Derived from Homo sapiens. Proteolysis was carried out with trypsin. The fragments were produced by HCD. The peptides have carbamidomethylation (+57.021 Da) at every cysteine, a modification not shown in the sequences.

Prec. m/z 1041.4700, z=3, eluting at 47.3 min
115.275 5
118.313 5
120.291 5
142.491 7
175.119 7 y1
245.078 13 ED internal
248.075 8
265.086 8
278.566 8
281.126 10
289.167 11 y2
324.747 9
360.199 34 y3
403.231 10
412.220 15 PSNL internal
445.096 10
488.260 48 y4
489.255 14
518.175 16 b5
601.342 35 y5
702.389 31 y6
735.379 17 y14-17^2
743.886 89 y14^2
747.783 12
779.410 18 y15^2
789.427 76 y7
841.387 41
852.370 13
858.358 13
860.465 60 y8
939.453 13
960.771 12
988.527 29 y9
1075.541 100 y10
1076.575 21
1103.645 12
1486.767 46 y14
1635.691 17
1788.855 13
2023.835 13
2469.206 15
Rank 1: SGEDESQEDVLMDEAPSNLSQASTLQANR at M+1
Confidence: 0.90
PTMs: none; Molecular formula: C124H201N37O55S; Calculated monoisotopic mass: 3120.3789 Da; Matched intensity: 69%; Backbone bonds with an ion: 13 of 28; Taxon: Homo sapiens; Order taken from the database: S1-E5, S6-E14, P16-L19